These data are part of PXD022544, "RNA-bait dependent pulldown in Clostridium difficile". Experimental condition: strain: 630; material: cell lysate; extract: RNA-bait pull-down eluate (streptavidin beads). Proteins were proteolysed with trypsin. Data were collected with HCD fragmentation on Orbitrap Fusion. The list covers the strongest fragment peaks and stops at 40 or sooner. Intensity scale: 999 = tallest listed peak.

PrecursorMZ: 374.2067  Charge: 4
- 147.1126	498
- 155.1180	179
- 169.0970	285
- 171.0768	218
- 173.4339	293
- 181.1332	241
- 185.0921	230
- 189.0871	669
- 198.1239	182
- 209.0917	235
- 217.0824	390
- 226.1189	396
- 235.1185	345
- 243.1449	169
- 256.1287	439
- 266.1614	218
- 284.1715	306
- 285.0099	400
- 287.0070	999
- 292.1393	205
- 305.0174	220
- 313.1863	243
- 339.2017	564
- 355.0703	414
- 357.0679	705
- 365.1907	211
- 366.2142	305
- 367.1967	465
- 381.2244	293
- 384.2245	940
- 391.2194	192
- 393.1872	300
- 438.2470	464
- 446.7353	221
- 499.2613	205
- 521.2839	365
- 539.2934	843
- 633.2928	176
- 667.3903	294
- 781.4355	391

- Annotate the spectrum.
  147.1126 is y1 | 169.0970 is internal PA | 185.0921 is internal SP | 189.0871 is internal SE-28 | 198.1239 is b2-18 | 217.0824 is internal SE | 235.1185 is internal PH | 243.1449 is internal NK | 256.1287 is internal SPA | 266.1614 is y2-18 | 284.1715 is y2 | 292.1393 is internal GPH | 313.1863 is b3 | 366.2142 is b4-18 | 367.1967 is b4-17 | 381.2244 is y3 | 384.2245 is b4 | 391.2194 is y7^2 | 393.1872 is internal TGPH | 438.2470 is y4 | 446.7353 is y8-18^2 | 499.2613 is y9^2 | 521.2839 is y5-18 | 539.2934 is y5 | 667.3903 is y6 | 781.4355 is y7

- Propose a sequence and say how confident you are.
  KSPAISENKTGPHK
Est. probability: 0.99
Next best: none found

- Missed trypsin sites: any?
  Yes, 2; the enzyme did not cut after K1 and K9.

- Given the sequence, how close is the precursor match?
  The calculated m/z is 374.2072, so the error is -1.4 ppm.

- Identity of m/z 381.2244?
  At m/z 381.2244 the ion is y3, which denotes the last 3 residues (PHK), charge 1+.

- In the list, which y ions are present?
  y1, y2, y3, y4, y5, y6, y7 and y9.